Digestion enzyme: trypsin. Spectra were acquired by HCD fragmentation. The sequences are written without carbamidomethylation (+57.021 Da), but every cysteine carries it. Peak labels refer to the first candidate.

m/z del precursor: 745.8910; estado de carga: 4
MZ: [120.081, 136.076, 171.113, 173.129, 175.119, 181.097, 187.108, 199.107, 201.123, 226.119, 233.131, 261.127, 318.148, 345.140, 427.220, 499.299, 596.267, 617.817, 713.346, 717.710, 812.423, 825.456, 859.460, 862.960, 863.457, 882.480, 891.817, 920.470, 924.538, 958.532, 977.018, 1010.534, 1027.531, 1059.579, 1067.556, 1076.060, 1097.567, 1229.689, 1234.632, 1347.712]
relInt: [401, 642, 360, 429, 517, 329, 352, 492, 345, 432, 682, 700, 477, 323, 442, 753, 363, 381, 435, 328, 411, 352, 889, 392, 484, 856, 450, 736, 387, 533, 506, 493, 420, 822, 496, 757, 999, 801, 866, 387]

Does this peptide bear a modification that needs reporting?
No modification to report.

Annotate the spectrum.
y1 = 175.119; y4 = 499.299; y7 = 825.456; y8 = 882.480; y9 = 1010.534; y10 = 1097.567; y11 = 1234.632; y11 2+ = 617.817; y12 = 1347.712; y14 2+ = 812.423; y15 2+ = 862.960; y16 2+ = 920.470; y17 2+ = 977.018; y18 2+ = 1027.531; y19 2+ = 1076.060; y19 3+ = 717.710; b2 = 187.108; y19-NH3 2+ = 1067.556; b3-H2O = 226.119; b8-H2O = 713.346; internal PT-CO = 171.113; internal VT-CO = 173.129; internal PT-H2O = 181.097; internal PT = 199.107; internal VT = 201.123; internal SGEA = 345.140; internal PTID = 427.220; immonium Y = 136.076; y15 2+ M+1 = 863.457

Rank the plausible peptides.
VSGEASVTVPTIDTYLLHSQGPQTPNIR - 99%

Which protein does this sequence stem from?
Protein bicaudal D homolog 1 (BICD1, Q96G01, Homo sapiens), residues 821 to 848.